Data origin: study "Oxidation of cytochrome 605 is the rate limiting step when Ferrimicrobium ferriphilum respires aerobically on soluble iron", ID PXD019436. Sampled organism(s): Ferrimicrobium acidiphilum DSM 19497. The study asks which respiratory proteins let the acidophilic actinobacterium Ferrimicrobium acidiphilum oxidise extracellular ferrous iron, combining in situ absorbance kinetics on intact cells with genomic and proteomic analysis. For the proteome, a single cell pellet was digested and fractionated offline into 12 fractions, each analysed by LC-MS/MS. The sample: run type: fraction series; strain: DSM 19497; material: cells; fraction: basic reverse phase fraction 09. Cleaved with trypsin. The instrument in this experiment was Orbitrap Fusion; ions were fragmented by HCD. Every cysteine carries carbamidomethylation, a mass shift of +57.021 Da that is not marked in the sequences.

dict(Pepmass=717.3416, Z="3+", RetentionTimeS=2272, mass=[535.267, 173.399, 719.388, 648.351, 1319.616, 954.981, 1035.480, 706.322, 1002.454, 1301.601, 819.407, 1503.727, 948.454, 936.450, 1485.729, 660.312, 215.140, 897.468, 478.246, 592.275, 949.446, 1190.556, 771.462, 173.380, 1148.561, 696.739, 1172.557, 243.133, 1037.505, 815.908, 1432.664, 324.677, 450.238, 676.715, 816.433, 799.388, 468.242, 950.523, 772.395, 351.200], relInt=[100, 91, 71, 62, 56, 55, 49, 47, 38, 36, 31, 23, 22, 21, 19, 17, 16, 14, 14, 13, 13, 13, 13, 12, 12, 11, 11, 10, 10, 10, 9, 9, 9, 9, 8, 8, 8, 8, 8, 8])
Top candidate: EGPLADFSGQISEINADQMK, high
Elemental formula: C91H144N24O34S; Precursor error: +1.5 ppm; Share of listed intensity explained: 23%; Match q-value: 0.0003; Protein's organism: Ferrimicrobium acidiphilum; Neutral mass: 2149.003 Da
Peak identities: {"450.238": "b5-H2O", "468.242": "b5", "592.275": "y5", "706.322": "y6", "819.407": "y7", "948.454": "y8", "1002.454": "b10", "1035.480": "y9", "1148.561": "y10"}